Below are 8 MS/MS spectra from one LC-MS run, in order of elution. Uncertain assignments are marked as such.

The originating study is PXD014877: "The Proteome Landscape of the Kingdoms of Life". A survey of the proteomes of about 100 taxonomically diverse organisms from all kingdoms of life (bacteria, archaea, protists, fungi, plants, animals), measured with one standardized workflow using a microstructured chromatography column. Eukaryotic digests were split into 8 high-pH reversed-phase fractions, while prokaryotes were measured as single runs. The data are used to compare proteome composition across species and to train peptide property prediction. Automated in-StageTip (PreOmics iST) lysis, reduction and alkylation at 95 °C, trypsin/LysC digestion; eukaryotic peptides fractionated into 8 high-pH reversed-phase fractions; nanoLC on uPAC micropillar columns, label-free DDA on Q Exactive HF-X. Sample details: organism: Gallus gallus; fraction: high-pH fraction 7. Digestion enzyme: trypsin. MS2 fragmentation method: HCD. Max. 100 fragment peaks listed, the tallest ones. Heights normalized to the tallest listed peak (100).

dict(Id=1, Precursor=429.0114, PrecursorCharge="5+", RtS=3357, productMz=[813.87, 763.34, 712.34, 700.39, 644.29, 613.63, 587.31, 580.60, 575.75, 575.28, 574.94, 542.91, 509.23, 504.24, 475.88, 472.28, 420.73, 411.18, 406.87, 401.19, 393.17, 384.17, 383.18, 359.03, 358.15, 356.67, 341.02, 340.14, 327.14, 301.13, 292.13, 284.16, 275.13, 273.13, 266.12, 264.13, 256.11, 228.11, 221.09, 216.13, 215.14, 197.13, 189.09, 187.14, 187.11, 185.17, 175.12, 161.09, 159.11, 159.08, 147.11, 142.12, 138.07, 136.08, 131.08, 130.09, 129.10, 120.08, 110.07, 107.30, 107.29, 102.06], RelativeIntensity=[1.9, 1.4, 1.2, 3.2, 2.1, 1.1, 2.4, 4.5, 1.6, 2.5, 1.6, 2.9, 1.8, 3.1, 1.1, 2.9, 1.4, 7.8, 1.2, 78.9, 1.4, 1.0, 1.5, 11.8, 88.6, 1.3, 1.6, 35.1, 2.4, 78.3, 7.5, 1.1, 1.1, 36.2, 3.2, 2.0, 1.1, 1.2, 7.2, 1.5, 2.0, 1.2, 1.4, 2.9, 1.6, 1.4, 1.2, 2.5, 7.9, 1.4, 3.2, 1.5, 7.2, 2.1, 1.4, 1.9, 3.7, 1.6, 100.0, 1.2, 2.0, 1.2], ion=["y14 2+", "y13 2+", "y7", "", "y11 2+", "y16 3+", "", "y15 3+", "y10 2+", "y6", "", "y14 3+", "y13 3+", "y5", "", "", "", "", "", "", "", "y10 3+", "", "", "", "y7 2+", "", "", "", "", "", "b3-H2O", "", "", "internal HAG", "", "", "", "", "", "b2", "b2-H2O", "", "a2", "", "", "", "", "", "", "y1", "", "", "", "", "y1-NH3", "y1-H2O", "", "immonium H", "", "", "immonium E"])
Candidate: LTSVLTTHHHWDHAGGNEK at M+1
Confidence: 98%
Not ruled out: none found
Organism: Gallus gallus

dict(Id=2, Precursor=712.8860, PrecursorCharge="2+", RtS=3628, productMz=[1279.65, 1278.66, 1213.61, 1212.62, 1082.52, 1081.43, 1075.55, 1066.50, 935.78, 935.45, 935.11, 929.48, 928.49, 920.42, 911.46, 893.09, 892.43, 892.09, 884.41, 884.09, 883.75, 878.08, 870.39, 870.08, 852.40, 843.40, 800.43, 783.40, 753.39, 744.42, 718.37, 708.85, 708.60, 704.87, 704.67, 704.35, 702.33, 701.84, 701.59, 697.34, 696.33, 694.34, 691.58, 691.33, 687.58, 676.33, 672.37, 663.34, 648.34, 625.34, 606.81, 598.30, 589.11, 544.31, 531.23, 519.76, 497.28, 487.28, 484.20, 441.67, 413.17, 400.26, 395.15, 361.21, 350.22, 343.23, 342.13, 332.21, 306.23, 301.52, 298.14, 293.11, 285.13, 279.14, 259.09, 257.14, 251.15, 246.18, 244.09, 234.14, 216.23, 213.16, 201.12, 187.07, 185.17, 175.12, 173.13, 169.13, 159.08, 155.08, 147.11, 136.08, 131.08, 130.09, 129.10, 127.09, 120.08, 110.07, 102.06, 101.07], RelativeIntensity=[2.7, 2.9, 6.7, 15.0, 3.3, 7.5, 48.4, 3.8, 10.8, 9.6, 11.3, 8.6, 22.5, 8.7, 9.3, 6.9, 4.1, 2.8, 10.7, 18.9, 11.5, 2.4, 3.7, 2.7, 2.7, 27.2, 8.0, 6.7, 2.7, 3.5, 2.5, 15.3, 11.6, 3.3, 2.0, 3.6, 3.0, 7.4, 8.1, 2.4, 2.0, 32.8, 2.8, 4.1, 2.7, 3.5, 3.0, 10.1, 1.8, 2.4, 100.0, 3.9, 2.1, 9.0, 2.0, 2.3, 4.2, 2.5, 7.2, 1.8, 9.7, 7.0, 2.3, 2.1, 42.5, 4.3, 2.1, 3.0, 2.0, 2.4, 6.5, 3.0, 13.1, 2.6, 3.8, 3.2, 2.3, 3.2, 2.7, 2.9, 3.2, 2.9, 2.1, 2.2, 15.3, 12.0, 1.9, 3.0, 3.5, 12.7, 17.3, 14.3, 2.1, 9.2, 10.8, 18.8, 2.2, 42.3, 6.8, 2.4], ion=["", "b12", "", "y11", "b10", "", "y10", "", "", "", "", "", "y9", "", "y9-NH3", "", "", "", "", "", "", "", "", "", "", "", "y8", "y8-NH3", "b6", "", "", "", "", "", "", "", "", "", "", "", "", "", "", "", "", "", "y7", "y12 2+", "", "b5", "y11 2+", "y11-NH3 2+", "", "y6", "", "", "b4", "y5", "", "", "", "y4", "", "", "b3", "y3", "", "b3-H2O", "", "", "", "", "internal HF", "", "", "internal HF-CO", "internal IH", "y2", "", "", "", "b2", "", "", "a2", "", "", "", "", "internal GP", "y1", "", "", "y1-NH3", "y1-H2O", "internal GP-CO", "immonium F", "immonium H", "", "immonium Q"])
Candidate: VIHFQQQGSGPVK
Confidence: 99%
Not ruled out: none found
Precursor error: +0.2 ppm
Organism: Gallus gallus

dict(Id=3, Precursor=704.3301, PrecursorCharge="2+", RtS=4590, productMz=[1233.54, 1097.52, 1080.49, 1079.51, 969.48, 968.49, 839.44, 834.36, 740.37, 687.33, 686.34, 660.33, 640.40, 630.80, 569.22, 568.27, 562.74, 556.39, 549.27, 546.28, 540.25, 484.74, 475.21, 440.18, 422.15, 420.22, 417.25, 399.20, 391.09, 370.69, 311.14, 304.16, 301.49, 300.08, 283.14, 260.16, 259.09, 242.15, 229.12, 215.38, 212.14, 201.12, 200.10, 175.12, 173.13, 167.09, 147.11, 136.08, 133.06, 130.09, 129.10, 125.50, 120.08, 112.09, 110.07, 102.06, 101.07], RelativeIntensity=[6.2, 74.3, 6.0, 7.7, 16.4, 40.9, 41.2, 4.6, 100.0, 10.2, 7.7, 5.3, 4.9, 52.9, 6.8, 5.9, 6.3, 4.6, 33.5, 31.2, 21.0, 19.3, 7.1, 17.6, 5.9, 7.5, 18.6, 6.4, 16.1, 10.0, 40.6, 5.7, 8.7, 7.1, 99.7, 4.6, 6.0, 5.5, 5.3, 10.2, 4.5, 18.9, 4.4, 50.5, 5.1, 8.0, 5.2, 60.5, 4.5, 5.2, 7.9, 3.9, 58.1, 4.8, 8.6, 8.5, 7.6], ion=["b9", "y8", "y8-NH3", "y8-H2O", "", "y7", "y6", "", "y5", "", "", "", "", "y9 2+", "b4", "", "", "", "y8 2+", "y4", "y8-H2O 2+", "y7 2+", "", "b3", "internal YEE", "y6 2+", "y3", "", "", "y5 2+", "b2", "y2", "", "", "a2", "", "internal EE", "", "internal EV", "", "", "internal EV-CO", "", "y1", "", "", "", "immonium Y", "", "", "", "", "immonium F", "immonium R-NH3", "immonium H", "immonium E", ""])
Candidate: FYEEVH[Carbamidomethyl]ELER
Confidence: 75%
Not ruled out: none found

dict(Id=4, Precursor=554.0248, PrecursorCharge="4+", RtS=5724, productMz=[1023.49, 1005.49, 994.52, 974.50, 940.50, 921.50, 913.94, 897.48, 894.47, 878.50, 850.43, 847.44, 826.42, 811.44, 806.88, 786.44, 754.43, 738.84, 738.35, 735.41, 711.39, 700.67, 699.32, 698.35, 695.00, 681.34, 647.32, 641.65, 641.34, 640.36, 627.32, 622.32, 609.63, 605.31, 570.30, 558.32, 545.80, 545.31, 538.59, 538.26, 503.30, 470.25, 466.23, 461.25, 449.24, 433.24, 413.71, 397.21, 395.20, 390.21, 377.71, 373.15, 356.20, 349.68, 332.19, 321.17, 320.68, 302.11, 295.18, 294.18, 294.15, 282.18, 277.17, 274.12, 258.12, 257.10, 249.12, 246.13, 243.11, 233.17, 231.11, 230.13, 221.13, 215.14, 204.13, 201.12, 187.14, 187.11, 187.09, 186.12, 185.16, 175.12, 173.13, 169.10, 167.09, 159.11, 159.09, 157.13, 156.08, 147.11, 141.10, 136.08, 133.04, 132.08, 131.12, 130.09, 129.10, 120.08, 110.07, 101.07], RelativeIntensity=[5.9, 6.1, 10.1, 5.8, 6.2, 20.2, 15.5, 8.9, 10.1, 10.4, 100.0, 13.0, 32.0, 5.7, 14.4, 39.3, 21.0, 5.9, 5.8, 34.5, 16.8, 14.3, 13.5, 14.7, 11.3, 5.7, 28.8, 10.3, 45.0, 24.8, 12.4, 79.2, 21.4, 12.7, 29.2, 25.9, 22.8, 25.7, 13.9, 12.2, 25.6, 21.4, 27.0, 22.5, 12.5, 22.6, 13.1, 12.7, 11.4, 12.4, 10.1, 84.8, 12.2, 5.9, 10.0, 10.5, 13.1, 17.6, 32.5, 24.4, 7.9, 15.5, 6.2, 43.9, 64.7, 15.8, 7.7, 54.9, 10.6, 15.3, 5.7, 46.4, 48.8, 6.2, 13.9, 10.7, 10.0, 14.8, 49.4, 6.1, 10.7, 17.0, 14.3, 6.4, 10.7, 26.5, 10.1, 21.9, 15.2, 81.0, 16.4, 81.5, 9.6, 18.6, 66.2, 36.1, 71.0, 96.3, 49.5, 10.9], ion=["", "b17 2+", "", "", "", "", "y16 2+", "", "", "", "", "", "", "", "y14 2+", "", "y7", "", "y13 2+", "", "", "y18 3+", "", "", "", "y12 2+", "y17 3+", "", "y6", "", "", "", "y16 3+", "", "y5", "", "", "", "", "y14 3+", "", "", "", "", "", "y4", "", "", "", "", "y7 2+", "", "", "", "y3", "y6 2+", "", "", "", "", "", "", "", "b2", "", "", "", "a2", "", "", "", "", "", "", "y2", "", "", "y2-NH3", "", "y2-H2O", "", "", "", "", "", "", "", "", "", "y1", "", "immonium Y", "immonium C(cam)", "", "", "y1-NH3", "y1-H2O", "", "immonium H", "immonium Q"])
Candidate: LC[Carbamidomethyl]LTLHNNE[Carbamidomethyl]GSYLAHTQGK
Confidence: 35%
Not ruled out: LC[Carbamidomethyl]LTLHNNEGSYLAH[Carbamidomethyl]TQGK 25%; LC[Carbamidomethyl]LTLH[Carbamidomethyl]NNEGSYLAHTQGK 10%

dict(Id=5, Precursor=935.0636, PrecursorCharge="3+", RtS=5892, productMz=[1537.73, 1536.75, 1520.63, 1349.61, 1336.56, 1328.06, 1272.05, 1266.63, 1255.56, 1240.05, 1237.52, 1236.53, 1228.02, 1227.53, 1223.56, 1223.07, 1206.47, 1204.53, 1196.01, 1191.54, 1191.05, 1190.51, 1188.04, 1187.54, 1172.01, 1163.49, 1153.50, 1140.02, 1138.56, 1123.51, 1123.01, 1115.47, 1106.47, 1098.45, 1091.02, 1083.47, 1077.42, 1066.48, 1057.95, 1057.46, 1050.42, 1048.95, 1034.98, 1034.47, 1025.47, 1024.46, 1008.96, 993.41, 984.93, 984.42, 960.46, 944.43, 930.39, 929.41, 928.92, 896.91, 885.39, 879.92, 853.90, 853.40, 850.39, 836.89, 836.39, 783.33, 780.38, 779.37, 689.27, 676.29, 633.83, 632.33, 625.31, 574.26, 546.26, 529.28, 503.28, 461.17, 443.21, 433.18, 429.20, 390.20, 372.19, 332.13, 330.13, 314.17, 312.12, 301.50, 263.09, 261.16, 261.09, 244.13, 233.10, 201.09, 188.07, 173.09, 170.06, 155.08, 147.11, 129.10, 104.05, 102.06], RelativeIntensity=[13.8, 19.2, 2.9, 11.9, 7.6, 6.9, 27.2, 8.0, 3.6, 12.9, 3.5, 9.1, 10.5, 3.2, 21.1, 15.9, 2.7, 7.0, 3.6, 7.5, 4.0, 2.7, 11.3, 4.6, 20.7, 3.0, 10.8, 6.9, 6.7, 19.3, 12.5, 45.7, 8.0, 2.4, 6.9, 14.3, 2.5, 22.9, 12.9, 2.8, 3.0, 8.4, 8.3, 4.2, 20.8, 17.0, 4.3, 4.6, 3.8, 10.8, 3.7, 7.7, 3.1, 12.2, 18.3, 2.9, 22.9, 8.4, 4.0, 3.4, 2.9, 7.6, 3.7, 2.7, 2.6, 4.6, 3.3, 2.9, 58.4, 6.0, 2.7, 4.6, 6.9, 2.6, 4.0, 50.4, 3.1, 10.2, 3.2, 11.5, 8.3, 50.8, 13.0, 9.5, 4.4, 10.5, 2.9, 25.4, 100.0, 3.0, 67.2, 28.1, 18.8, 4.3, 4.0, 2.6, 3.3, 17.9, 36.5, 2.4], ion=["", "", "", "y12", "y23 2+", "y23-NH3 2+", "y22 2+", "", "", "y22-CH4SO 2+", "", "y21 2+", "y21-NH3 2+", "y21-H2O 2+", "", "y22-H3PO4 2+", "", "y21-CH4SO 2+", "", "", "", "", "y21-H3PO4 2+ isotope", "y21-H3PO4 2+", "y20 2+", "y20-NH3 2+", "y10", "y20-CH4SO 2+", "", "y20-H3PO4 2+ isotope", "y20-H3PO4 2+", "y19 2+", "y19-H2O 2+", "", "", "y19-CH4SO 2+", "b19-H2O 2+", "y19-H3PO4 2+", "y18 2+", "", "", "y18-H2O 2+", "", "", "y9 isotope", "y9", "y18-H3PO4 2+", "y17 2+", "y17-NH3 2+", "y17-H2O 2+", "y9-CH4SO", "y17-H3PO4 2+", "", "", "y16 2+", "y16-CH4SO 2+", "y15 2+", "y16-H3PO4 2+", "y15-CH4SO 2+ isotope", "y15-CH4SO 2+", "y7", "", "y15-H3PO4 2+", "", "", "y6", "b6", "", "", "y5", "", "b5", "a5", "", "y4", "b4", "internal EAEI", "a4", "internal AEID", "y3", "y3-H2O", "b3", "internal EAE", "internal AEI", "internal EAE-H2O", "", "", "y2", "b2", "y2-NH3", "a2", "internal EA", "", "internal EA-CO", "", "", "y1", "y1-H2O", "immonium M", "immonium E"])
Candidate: MEAEIDEESPRS[Phospho]PVESSAM[Oxidation]EIENK
Confidence: 90%
Not ruled out: none found
Precursor error: +2.7 ppm
Organism: Gallus gallus

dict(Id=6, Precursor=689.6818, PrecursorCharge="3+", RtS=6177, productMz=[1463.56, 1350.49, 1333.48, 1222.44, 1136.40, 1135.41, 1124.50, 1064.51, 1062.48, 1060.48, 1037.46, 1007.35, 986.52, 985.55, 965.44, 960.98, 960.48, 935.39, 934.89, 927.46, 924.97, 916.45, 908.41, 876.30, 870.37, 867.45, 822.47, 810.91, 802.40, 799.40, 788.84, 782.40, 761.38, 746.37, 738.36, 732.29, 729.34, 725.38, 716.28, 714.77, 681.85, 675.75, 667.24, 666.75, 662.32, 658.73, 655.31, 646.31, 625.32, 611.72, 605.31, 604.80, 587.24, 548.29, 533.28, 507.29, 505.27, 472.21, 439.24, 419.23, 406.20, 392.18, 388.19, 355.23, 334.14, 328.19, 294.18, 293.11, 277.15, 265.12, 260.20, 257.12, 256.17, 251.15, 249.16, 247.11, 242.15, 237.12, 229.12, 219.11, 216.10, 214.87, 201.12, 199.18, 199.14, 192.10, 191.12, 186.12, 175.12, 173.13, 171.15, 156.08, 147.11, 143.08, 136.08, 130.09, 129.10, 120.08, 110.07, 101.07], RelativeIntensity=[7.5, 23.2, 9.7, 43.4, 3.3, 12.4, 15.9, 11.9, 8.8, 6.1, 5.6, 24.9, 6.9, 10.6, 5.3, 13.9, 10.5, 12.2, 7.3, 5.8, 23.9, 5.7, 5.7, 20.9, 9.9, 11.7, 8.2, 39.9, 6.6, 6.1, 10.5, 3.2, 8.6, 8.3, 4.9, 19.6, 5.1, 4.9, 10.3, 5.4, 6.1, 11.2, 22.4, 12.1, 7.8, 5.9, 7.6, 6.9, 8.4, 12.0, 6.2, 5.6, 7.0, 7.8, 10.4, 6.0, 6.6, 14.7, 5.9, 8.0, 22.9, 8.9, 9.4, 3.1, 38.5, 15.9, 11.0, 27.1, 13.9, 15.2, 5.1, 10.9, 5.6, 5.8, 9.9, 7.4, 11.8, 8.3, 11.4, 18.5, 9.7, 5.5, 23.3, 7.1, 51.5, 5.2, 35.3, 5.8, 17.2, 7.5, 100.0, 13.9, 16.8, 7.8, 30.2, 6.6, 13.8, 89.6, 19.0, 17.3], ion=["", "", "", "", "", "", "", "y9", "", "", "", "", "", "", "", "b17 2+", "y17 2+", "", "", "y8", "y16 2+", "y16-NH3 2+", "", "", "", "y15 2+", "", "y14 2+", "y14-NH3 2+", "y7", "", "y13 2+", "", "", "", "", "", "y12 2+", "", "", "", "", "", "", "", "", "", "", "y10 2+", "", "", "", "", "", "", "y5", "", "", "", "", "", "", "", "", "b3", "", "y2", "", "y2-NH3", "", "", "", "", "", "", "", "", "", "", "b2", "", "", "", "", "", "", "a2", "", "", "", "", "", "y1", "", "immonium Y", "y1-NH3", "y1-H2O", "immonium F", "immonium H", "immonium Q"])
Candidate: FADIGNTVK[Carbamidomethyl]HQYEGGVFK
Confidence: 85%
Not ruled out: none found
Precursor error: +0.7 ppm

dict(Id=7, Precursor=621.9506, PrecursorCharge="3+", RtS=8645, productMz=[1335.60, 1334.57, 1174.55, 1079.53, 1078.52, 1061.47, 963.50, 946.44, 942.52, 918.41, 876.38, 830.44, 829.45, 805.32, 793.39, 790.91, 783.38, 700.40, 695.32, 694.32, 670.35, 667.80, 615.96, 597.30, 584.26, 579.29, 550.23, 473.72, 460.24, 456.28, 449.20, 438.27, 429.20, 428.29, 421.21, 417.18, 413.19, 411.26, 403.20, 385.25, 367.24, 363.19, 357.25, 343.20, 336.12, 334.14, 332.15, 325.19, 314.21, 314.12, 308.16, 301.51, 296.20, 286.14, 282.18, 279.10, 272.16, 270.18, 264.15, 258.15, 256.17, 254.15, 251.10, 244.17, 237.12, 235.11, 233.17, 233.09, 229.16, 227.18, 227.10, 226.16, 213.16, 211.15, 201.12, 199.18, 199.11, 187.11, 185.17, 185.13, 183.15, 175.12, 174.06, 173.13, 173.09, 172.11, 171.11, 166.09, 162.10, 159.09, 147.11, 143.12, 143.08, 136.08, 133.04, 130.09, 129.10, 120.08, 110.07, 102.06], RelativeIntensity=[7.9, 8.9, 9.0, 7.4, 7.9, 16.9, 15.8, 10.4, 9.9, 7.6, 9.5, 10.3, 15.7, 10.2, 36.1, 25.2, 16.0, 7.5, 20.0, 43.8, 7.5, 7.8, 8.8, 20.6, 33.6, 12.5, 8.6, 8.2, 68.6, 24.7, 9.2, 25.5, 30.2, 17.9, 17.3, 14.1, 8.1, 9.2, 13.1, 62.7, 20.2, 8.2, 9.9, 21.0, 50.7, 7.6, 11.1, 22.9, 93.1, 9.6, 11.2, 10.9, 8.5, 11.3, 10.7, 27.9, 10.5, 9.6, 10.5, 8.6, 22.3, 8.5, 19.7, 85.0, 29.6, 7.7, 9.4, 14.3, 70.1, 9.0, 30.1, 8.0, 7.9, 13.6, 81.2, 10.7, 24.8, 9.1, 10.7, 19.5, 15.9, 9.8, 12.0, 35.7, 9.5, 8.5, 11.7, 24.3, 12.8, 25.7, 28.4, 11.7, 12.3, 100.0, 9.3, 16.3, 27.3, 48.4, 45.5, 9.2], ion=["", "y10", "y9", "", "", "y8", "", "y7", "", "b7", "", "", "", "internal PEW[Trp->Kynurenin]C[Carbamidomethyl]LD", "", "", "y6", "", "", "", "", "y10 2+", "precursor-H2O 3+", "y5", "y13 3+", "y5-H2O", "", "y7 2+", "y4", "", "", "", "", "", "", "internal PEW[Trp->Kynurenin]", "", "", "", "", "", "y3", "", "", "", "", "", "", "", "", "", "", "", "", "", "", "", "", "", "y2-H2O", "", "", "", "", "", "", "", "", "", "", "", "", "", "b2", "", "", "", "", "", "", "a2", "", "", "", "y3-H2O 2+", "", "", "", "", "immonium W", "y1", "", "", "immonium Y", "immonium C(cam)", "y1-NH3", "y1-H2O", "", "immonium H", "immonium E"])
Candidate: LPEW[Trp->Kynurenin]C[Carbamidomethyl]LDYWHPSEK
Confidence: 90%
Not ruled out: none found
Precursor error: +0.1 ppm
Organism: Gallus gallus

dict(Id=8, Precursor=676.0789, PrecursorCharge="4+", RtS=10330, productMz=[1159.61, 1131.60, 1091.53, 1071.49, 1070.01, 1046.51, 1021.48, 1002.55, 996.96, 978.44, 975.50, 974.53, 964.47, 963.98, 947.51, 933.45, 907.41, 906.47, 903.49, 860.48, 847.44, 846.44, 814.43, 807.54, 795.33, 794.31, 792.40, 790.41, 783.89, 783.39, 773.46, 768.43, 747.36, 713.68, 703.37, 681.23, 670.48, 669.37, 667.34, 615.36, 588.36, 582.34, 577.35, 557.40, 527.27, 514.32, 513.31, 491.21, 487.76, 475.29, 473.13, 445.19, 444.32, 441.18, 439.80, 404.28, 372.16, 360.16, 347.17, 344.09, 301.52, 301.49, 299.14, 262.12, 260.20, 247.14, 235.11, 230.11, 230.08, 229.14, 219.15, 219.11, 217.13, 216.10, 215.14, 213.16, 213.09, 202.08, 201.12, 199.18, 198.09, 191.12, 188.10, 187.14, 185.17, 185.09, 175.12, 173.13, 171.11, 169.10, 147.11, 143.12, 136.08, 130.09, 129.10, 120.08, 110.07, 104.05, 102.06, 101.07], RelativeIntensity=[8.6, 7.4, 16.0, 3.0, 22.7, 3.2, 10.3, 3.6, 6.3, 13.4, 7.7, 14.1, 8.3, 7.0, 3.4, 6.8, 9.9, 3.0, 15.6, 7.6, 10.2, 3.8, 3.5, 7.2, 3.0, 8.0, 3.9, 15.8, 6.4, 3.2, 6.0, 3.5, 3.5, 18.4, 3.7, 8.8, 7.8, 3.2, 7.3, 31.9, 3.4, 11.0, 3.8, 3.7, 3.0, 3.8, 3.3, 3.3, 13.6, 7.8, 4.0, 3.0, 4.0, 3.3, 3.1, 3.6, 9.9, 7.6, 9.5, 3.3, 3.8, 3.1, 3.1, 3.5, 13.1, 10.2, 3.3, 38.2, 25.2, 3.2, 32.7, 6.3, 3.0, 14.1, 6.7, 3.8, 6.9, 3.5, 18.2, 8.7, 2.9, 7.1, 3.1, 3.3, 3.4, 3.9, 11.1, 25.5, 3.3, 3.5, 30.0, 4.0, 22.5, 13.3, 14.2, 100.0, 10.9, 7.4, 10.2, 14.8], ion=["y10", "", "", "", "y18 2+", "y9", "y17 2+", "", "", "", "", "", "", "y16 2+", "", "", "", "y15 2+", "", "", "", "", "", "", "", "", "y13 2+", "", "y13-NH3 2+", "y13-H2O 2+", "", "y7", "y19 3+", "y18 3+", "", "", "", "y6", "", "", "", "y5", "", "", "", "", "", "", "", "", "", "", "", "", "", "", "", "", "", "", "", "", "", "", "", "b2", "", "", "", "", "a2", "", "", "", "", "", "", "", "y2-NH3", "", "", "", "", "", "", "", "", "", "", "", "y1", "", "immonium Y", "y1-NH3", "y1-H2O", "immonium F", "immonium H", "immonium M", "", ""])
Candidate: VFNTTPDDLDMH[Carbamidomethyl]VIYDVSHNIAK
Confidence: 65%
Not ruled out: VFNTTPDDLDM[Carbamidomethyl]HVIYDVSHNIAK 5%